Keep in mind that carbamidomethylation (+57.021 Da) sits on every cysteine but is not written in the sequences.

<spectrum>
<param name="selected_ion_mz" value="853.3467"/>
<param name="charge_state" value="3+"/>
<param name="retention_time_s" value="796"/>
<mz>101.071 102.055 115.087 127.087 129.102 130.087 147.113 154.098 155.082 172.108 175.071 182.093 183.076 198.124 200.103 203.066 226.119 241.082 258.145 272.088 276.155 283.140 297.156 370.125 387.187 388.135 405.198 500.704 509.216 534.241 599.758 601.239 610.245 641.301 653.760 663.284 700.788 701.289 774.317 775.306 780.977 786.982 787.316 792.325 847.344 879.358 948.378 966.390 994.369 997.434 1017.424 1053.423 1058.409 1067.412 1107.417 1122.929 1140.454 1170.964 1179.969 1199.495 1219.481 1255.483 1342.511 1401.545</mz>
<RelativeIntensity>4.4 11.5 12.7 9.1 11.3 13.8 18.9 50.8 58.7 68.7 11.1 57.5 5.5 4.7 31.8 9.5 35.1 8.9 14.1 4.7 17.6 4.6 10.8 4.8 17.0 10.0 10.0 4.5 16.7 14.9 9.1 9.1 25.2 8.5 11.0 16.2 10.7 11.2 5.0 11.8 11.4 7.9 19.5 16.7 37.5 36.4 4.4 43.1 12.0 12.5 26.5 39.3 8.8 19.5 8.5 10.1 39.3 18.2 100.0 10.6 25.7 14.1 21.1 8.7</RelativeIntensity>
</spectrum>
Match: QAPQGSRDSSSDSDSSSSEEEEEK (very strong)
Formula: C96H152N30O52
Error: +0.4 ppm
Matched intensity: 76%
Bonds covered: 15 of 23
From protein: Nucleolar and coiled-body phosphoprotein 1 (NOLC1, Q14978)
Protein positions: 461-484
Precursor neutral mass: 2557.018 Da
Order taken from the database: Q1-A2, G5-D12
Assignments: a1+ at 101.071 | imm(E) at 102.055 | y1-H2O+ at 129.102 | y1-NH3+ at 130.087 | y1+ at 147.113 | a2+ at 172.108 | SS internal at 175.071 | b2-H2O+ at 182.093 | b2-NH3+ at 183.076 | PQ-CO internal at 198.124 | b2+ at 200.103 | DS internal at 203.066 | PQ internal at 226.119 | y2-H2O+ at 258.145 | y2+ at 276.155 | PQG internal at 283.140 | b3+ at 297.156 | EEE-H2O internal at 370.125 | y3-H2O+ at 387.187 | EEE internal at 388.135 | y3+ at 405.198 | y4+ at 534.241 | b12-H2O++ at 599.758 | PQGSRD internal at 641.301 | y5+ at 663.284 | b14-H2O++ at 700.788 | b14-H2O++ M+1 at 701.289 | y6-H2O+ at 774.317 | y6-NH3+ at 775.306 | y22+++ at 786.982 | y22+++ M+1 at 787.316 | y6+ at 792.325 | precursor-H2O+++ at 847.344 | y7+ at 879.358 | b19++ at 948.378 | y8+ at 966.390 | b10-NH3+ at 997.434 | y9+ at 1053.423 | y20-H2O++ at 1058.409 | y20++ at 1067.412 | y21-NH3++ at 1122.929 | y10+ at 1140.454 | y22-H2O++ at 1170.964 | y22++ at 1179.969 | b12-NH3+ at 1199.495 | y11+ at 1255.483 | y12+ at 1342.511 | b14-NH3+ at 1401.545

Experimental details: The sample derives from Homo sapiens. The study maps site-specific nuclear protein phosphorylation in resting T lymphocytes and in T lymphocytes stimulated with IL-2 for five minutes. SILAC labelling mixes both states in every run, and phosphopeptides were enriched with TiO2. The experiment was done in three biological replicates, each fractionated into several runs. Sample conditions: material: T lymphocyte nuclei; extract: TiO2 phosphopeptide enrichment; silac mix: resting vs IL-2 stimulated 5 min. Proteolytic enzyme: trypsin. Fragment ions were generated by HCD.